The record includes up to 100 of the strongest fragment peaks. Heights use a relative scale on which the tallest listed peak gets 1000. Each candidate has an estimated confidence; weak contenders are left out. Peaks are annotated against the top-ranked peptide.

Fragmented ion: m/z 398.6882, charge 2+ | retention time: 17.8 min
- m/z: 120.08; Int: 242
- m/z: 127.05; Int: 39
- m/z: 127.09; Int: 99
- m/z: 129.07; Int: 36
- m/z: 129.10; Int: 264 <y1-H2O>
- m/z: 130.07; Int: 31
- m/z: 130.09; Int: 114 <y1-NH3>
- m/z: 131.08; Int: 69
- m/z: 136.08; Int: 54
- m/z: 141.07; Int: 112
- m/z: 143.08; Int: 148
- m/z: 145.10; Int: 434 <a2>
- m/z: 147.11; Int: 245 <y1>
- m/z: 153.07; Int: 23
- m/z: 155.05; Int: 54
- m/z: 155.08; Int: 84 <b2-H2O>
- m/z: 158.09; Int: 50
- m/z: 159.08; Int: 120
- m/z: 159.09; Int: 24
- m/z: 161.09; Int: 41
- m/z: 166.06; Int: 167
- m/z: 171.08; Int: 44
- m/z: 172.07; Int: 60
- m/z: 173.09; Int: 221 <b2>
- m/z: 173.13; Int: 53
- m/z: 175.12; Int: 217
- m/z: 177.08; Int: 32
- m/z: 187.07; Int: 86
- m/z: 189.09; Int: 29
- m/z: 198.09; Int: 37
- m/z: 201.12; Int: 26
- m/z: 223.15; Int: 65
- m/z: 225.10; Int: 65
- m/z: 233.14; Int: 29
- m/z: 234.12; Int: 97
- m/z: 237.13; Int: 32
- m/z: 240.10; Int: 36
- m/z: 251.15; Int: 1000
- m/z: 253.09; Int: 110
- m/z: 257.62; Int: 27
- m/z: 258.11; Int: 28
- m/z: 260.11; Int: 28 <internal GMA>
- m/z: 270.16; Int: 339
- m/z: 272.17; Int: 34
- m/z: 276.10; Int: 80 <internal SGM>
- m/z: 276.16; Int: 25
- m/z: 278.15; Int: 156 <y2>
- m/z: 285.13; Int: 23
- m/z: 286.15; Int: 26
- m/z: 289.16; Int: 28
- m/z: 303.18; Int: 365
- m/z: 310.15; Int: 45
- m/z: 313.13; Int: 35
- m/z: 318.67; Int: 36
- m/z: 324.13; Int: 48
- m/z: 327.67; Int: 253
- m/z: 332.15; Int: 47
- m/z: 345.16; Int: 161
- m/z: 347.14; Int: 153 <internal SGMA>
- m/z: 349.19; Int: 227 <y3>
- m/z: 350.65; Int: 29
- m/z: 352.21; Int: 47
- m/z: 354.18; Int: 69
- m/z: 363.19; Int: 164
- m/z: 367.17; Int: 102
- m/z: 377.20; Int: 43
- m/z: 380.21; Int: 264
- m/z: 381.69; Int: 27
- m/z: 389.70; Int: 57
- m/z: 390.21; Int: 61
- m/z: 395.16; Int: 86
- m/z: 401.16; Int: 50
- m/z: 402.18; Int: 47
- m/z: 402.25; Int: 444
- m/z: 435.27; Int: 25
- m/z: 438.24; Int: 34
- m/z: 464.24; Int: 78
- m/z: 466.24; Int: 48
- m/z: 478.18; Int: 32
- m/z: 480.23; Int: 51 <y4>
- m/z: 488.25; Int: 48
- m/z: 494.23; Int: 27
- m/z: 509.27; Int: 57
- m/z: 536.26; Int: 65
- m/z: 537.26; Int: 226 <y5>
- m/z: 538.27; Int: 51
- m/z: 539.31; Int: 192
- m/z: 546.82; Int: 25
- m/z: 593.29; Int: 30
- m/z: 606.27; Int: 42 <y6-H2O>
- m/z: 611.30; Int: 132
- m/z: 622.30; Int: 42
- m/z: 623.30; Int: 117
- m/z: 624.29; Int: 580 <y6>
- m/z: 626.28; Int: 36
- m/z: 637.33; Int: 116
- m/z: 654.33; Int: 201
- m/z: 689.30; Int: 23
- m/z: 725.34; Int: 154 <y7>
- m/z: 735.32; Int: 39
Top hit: ATSGMAMK, 99%
Modified residues: none | Calculated monoisotopic mass: 795.3619 Da | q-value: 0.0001 | Source protein: Cystatin fetuin-B-type domain-containing protein (A0A8P4G3X5) | Precursor neutral mass: 795.362 Da

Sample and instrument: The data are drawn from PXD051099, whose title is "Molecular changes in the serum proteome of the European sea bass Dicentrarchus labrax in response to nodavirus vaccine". Species: Dicentrarchus labrax. Recorded for this sample: material: blood serum. For digestion, trypsin was used. The mass spectrometer was Orbitrap Exploris 480.